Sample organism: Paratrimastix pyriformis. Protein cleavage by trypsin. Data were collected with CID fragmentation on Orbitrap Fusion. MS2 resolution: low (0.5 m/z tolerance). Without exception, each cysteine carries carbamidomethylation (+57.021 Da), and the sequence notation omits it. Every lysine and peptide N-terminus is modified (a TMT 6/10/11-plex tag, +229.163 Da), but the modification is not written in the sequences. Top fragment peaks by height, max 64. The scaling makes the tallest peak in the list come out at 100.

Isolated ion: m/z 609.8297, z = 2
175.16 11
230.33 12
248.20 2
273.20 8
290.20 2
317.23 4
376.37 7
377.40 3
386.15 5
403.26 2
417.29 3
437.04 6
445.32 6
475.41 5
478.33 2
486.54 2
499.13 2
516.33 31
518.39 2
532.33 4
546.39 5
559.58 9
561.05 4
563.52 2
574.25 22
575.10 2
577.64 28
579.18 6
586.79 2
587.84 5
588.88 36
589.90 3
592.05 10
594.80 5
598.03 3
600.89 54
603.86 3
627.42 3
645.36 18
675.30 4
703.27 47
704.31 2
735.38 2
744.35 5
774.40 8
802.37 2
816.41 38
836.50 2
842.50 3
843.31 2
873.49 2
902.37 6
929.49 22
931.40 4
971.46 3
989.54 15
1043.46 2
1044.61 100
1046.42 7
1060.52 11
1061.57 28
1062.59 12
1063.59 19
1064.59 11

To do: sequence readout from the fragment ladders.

Since the precursor at m/z 609.8297 has charge 2+, its neutral mass is 1217.645 Da.

y ladder, starting at 19.018 for water plus a proton, read from the C-terminus:
y1 175.16: +156.14 = R
y2 290.20: +115.04 = D
y3 403.26: +113.06 = L/I
y4 516.33: +113.07 = L/I
y5 645.36: +129.03 = E
y6 774.40: +129.04 = E
y7 902.37: +127.97 = Q
What remains between the final y ion and the whole peptide (MH+)? 316.28 = S with the terminal +229.16

b ions, from the N-terminus, starting at a proton (1.007):
b1 317.23: +316.22 = S with the terminal +229.16
b2 445.32: +128.09 = Q
b3 574.25: +128.93 = E
b4 703.27: +129.02 = E
b5 816.41: +113.14 = L/I
b6 929.49: +113.08 = L/I
b7 1044.61: +115.12 = D
Beyond the last b ion, up to the whole peptide (MH+, less water): 156.03 = R

Matched to SQEEIIDR, 1217.645 Da calc. The mass differences alone cannot distinguish L from I.

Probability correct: 0.99
Fragment matches: 175.16 [y1]; 290.20 [y2]; 403.26 [y3]; 516.33 [y4]; 645.36 [y5]; 774.40 [y6]; 902.37 [y7]; 317.23 [b1]; 445.32 [b2]; 574.25 [b3]; 703.27 [b4]; 816.41 [b5]; 929.49 [b6]; 1044.61 [b7]; 273.20 [y2-NH3]; 386.15 [y3-NH3]; 627.42 [y5-H2O]; 417.29 [a2]; 546.39 [a3]; 675.30 [a4]; 600.89 [precursor-H2O 2+]; 575.10 [b3 13C]; 704.31 [b4 13C]